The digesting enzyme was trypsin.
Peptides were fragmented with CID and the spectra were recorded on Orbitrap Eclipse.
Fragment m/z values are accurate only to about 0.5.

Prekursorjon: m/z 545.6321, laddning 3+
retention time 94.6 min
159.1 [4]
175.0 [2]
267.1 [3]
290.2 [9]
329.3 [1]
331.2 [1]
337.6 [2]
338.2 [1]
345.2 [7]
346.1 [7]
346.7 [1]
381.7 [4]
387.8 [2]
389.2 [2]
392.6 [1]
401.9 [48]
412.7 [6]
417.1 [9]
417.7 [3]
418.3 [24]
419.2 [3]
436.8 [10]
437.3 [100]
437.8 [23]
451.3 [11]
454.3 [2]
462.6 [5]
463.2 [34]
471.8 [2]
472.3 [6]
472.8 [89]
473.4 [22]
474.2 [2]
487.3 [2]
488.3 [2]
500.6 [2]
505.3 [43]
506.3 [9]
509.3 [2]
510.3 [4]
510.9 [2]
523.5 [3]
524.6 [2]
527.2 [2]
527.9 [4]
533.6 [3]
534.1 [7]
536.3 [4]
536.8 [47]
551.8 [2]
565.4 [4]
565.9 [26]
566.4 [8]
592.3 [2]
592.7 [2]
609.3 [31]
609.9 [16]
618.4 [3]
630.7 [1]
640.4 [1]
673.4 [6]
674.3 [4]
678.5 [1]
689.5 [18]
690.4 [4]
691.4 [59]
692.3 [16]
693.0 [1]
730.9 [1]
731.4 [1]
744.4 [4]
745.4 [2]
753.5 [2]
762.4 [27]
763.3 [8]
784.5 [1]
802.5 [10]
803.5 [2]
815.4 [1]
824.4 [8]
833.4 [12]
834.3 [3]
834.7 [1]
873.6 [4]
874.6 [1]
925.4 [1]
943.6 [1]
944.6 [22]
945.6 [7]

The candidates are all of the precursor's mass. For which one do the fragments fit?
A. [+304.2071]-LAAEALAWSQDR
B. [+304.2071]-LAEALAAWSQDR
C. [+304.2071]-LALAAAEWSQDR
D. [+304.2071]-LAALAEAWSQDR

Best fit: B

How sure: firm, 99%
Annotation: y2 = 290.2; y3 = 418.3; y4 = 505.3; y5 = 691.4; y6 = 762.4; y6(2+) = 381.7; y7 = 833.4; y7(2+) = 417.1; b3 = 618.4; b4 = 689.5; b5 = 802.5; b5(2+) = 401.9; b6 = 873.6; b6(2+) = 437.3; b7 = 944.6; b7(2+) = 472.8; b8(2+) = 565.9; y6-H2O = 744.4; y11(2+) or b9(2+) = 609.3; W immonium = 159.1; y3 iso1 = 419.2; y4 iso1 = 506.3; b4 iso1 = 690.4; y5 iso1 = 692.3; y6-H2O iso1 = 745.4; y6 iso1 = 763.3; b5 iso1 = 803.5; y7 iso1 = 834.3; b6 iso1 = 874.6; b7 iso1 = 945.6